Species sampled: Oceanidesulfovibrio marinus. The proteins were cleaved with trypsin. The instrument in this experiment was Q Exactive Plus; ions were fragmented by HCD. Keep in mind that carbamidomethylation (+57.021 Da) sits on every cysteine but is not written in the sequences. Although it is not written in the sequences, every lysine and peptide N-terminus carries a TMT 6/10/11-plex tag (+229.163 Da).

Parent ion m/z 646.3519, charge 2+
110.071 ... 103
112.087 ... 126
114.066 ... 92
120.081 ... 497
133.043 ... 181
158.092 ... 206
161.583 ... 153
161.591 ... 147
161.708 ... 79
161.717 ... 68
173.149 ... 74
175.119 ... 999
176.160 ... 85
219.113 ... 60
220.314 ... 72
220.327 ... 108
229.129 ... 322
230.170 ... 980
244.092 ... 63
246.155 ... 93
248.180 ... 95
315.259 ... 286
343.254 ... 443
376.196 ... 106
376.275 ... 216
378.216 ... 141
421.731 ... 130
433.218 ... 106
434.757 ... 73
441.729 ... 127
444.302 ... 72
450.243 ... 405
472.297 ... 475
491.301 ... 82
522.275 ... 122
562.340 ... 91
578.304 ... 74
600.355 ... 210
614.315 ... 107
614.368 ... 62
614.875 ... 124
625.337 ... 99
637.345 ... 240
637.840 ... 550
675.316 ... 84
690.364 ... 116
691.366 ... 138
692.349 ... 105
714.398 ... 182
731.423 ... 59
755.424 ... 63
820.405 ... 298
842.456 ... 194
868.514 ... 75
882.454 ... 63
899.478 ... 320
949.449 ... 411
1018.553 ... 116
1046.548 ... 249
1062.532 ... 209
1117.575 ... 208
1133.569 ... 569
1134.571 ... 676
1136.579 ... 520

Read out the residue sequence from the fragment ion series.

From precursor m/z 646.3519 and charge 2+, the neutral mass comes to 1290.689 Da.

In the y series, reading runs from the C-terminus and begins at water plus a proton (19.018):
y1 175.119: +156.101 = R
y2 246.155: +71.036 = A
y4 450.243: +204.088 = tentatively F + G, order unknown
y5 578.304: +128.061 = Q
y6 692.349: +114.045 = N
y7 820.405: +128.056 = Q
y8 949.449: +129.044 = E
MH+ minus the last y ion: 342.25 = L/I with the terminal +229.16

b series | from N-terminus | start H+ (1.007):
b1 343.254: +342.247 = L/I with the terminal +229.16
b2 472.297: +129.043 = E
b3 600.355: +128.058 = Q
b4 714.398: +114.043 = N
b5 842.456: +128.058 = Q
b6 899.478: +57.022 = G
b7 1046.548: +147.070 = F
b8 1117.575: +71.027 = A
Mass difference, last b ion to MH+ minus H2O: 156.11 = R

The spectrum is assigned to LEQNQGFAR, calculated mass 1290.688 Da. The masses do not tell L from I, so that choice is not read from the ladders.

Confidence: 99%
Marked peaks: 112.087 is Imm-R-NH3, 120.081 is Imm-F, 158.092 is y1-NH3, 175.119 is y1, 219.113 is int(FA), 229.129 is y2-NH3, 230.170 is tag ion, 246.155 is y2, 315.259 is a1, 343.254 is b1, 376.196 is y3-NH3, 433.218 is y4-NH3, 444.302 is a2, 450.243 is y4, 472.297 is b2, 578.304 is y5, 600.355 is b3, 637.345 is prec-H2O^2+, 637.840 is prec-NH3^2+, 675.316 is y6-NH3, 692.349 is y6, 714.398 is b4, 820.405 is y7, 842.456 is b5, 882.454 is b6-NH3, 899.478 is b6, 949.449 is y8, 1018.553 is a7, 1046.548 is b7, 1117.575 is b8